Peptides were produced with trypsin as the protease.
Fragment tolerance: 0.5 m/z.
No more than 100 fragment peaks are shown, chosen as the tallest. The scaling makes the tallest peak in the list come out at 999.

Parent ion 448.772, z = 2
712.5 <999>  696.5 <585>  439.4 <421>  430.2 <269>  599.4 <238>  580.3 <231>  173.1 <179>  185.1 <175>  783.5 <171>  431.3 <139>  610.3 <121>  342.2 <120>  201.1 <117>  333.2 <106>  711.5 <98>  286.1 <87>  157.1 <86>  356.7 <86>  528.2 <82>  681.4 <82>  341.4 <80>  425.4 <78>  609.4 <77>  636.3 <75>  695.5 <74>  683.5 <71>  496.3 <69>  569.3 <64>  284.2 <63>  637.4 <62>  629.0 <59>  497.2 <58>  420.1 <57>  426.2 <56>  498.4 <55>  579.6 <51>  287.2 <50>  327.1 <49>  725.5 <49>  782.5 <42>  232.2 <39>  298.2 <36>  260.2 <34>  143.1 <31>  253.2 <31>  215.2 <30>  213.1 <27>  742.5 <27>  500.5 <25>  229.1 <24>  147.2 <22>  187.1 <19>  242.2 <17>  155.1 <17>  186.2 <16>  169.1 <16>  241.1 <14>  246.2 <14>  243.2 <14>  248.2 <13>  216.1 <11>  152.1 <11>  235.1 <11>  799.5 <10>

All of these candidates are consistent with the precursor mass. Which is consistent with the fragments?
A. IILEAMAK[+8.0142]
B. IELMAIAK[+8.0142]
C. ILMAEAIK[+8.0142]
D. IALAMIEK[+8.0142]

IALAMIEK[+8.0142], choice D. Number of matched b and y ions: 3 for A, 5 for B, 5 for C and 11 for D.

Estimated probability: 0.99
Interpreted peaks:
- 155.1: y1
- 157.1: a2
- 185.1: b2
- 284.2: y2
- 298.2: b3
- 356.7: y6^2
- 439.4: precursor-H2O^2
- 528.2: y4
- 599.4: y5
- 695.5: y6-NH3
- 712.5: y6
- 742.5: b7
- 783.5: y7